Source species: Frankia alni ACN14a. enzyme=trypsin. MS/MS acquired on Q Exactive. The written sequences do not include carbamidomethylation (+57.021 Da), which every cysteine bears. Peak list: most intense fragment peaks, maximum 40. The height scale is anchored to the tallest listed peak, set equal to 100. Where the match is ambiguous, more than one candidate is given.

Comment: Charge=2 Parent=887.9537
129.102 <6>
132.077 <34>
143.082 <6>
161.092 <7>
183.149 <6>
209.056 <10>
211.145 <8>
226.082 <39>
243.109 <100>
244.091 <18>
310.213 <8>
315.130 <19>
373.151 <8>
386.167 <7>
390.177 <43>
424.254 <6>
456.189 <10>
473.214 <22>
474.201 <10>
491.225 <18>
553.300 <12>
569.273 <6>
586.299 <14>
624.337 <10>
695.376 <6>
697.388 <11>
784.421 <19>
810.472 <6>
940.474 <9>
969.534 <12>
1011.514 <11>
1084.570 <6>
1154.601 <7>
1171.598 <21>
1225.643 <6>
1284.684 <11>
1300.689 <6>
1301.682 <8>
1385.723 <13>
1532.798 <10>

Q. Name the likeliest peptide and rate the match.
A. NQFTLSDGKPLVNEAAA
Reliability: 99%
Could also be: none found

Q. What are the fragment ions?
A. b2 243.109; b3 390.177; b2-NH3 226.082; b4-H2O 473.214; y12 1171.598; y8 784.421; int(NEA) 315.130; int(NE) 244.091; b4 491.225; y12^2 586.299; y14 1385.723; int(PLVNE) 553.300; y10 969.534; y13 1284.684; y15 1532.798; int(PLVNEA) 624.337; b4-NH3 474.201; int(PL) 211.145; b3-NH3 373.151; int(PLV) 310.213; b12+i 1301.682; y2 161.092; int(NEAA) 386.167; int(PLVN) 424.254; y11 1084.570; b12 1300.689; int(PL-CO) 183.149; y2-H2O 143.082

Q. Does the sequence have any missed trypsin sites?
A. No missed sites.

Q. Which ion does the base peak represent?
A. The peak at m/z 243.109 is assigned to b2, which represents the first 2 residues (NQ), charge 1+.